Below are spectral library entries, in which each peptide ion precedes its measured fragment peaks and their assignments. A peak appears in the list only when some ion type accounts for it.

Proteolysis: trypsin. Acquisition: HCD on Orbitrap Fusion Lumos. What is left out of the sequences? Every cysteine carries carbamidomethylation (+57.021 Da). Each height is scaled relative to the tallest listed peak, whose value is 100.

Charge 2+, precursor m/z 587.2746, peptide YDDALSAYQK
#1 84.081:12.4 "immonium K-NH3"
#2 86.097:15.8 "immonium L/I"
#3 129.103:33.7 "y(1)-H2O"
#4 130.087:18.6 "y(1)-NH3"
#5 136.076:100.0 "immonium Y"
#6 147.113:40.7 "y(1)"
#7 251.104:9.6 "a(2)"
#8 279.099:9.0 "b(2)"
#9 394.126:9.7 "b(3)"
#10 596.307:12.4 "y(5)"
#11 709.391:8.2 "y(6)"
#12 895.455:9.3 "y(8)"
Confidence: 99%

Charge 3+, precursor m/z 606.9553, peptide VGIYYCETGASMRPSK
#1 129.103:38.6 "a(2)"
#2 130.087:8.7 "y(1)-NH3"
#3 136.076:79.1 "immonium Y"
#4 147.113:21.2 "y(1)"
#5 157.098:29.2 "b(2)"
#6 159.077:8.4 "int(TG)"
#7 249.161:28.8 "int(IY-CO)"
#8 270.182:23.3 "b(3)"
#9 277.156:14.7 "int(IY)"
#10 290.082:8.5 "int(CE)"
#11 299.140:20.2 "int(YY-CO)"
#12 324.103:9.0 "int(YC)"
#13 327.135:11.3 "int(YY)"
#14 331.199:14.4 "y(3)"
#15 334.178:10.0 "int(GIY)"
#16 487.301:9.1 "y(4)"
#17 612.282:51.9 "y(11) 2+"
#18 693.814:73.6 "y(12) 2+"
#19 705.374:20.8 "y(6)"
#20 775.345:100.0 "y(13) 2+"
#21 831.888:15.6 "y(14) 2+"
#22 833.432:32.9 "y(8)"
#23 860.398:66.7 "y(15) 2+"
#24 934.480:33.0 "y(9)"
#25 1063.523:22.9 "y(10)"
#26 1223.554:15.8 "y(11)"
Confidence: 99%

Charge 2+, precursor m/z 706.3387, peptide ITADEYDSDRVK
#1 129.103:100.0 "y(1)-H2O"
#2 130.087:41.7 "y(1)-NH3"
#3 136.076:20.3 "immonium Y"
#4 147.113:82.1 "y(1)"
#5 187.145:63.7 "a(2)"
#6 197.129:41.3 "b(2)-H2O"
#7 215.140:43.8 "b(2)"
#8 268.167:18.0 "b(3)-H2O"
#9 288.120:17.6 "int(TAD)"
#10 402.284:23.0 "y(3)"
#11 563.757:15.2 "y(9) 2+"
#12 599.275:20.3 "y(10) 2+"
#13 599.777:22.2 "y(10) 2+ 13C"
#14 604.344:31.4 "y(5)"
#15 649.800:45.8 "y(11) 2+"
#16 719.371:38.8 "y(6)"
#17 882.435:43.6 "y(7)"
#18 1011.478:24.5 "y(8)"
#19 1126.505:32.7 "y(9)"
#20 1197.546:35.1 "y(10)"
Confidence: 99%